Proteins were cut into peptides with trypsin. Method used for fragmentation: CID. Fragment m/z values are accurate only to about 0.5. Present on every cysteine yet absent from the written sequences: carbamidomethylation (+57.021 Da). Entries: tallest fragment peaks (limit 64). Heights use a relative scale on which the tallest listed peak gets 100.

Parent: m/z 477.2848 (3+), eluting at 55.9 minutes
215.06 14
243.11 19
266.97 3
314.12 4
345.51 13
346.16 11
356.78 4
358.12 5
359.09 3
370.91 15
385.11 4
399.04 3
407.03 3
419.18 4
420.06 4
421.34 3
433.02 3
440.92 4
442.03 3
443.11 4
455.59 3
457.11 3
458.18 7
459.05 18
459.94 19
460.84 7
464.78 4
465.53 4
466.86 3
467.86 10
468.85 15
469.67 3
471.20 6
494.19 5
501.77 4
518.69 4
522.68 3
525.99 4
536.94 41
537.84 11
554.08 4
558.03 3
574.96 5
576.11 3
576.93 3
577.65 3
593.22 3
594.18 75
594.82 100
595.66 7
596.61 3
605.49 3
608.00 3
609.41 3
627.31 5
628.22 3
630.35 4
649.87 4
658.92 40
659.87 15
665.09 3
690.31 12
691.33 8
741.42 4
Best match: LEDLRIPVAYIK
How sure: 0.98
Modifications: none; Elemental formula: C67H112N16O18; Calculated monoisotopic mass: 1428.8341 Da; Precursor mass error: -1.0 ppm; Explained intensity: 50%; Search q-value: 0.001; Precursor neutral mass: 1428.833 Da; Residues whose order the peaks leave open: P7-V8, A9-K12
Interpreted peaks:
a2+	215.06
b2+	243.11
y6++	345.51
b3+	358.12
b6++	370.91
b8-H2O++	459.94
b8++	468.85
b4+	471.20
y4+	494.19
y9++	536.94
y10++	594.82
b5+	627.31
y11++	658.92
y6+	690.31